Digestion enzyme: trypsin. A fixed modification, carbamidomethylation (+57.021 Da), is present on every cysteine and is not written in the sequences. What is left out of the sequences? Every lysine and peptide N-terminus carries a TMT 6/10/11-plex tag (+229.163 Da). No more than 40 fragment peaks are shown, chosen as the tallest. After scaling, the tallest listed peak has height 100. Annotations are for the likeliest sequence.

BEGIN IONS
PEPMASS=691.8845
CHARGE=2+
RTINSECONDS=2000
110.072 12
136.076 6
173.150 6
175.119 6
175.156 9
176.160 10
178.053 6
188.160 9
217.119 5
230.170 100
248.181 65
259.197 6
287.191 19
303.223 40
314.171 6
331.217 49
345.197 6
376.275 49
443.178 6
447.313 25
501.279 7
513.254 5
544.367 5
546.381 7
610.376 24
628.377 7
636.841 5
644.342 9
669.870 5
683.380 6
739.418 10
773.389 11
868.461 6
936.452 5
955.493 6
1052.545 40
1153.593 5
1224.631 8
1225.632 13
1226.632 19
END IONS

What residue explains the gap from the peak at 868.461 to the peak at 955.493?
The two peaks differ by 87.032; this matches serine (S), residue mass 87.032.

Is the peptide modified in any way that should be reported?
No reportable modification.

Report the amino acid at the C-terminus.
Lysine [K].

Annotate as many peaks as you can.
376.275 = y1 +K; 447.313 = y2 +A; 610.376 = y3 +Y; 739.418 = y4 +E; 868.461 = y5 +E; 955.493 = y6 +S; 1052.545 = y7 +P; 331.217 = b1 +T; 644.342 = b4 +PSE; 773.389 = b5 +E; 936.452 = b6 +Y; 303.223 = a1; 443.178 = internal PSEE; 136.076 = imm. Y; 230.170 = intact tag

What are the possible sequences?
TPSEEYAK - 99%